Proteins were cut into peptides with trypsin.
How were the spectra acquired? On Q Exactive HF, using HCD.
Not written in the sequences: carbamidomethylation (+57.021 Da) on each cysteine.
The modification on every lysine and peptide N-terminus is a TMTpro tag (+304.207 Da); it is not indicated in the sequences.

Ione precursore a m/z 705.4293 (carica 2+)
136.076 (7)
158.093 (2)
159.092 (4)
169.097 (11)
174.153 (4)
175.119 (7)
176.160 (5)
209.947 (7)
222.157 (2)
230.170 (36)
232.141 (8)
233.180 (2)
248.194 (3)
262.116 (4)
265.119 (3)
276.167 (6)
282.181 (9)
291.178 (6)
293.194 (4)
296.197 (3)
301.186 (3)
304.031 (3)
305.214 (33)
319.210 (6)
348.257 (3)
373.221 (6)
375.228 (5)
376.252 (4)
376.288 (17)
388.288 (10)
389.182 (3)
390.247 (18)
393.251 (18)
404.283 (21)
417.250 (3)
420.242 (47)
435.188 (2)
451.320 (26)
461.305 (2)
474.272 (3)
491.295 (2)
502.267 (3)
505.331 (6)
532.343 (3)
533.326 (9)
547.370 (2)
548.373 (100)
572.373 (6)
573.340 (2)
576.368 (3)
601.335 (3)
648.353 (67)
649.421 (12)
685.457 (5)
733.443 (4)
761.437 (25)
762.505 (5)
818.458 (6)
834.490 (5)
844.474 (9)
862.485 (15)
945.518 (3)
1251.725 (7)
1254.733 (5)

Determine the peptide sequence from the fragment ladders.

The 2+ precursor at m/z 705.4293 corresponds to a neutral mass of 1408.844 Da.

With water plus a proton (19.018) as the starting point, the y ladder from the C-terminus reads:
y1 451.320: +432.302 = K(+304.21)
y2 548.373: +97.053 = P
y3 649.421: +101.048 = T
y4 762.505: +113.084 = L/I
Subtracting the last y ion from MH+: 647.35 = residues not identified by this step

b series, read from the N-terminus, beginning at a proton (1.007):
b1 420.242: +419.235 = D with the terminal +304.21
b2 533.326: +113.084 = L/I
b3 648.353: +115.027 = D
b4 761.437: +113.084 = L/I
b5 862.485: +101.048 = T
Subtract the last b ion from the whole peptide (MH+, less water): 529.36 = a gap that could be K(+304.21) + P

The matched peptide is DIDLTPK, calculated mass 1408.842 Da. Note that the steps do not separate L from I.

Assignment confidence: 99%
Explained peaks: y1 at 451.320, y2 at 548.373, y3 at 649.421, y4 at 762.505, b1 at 420.242, b2 at 533.326, b3 at 648.353, b4 at 761.437, b5 at 862.485, b5-H2O at 844.474, a2 at 505.331, a4 at 733.443, a5 at 834.490, whole tag at 305.214